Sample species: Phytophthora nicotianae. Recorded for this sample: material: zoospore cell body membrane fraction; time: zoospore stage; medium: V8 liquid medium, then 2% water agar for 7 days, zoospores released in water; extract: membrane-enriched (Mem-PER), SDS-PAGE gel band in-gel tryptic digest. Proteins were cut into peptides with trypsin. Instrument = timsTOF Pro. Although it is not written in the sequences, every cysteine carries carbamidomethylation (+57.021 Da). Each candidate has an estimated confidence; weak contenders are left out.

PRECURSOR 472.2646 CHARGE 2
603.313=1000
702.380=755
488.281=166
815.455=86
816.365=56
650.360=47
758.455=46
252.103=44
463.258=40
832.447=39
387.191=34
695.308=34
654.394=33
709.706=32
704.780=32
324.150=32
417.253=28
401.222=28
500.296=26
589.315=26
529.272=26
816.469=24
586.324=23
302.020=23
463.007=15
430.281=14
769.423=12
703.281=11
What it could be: {"GAIVDAEIR": "99%"}
Molecular formula: C40H70N12O14
Precursor error: +1.3 ppm
Explained intensity: 76%
Backbone bonds with an ion: 6 of 8
Neutral mass: 942.515 Da
Residues the ladder does not order: G1-A2, E7-I8
Peak assignments:
417.25  y3
488.28  y4
603.31  y5
702.38  y6
815.46  y7
769.42  b8
463.26  prec-H2O++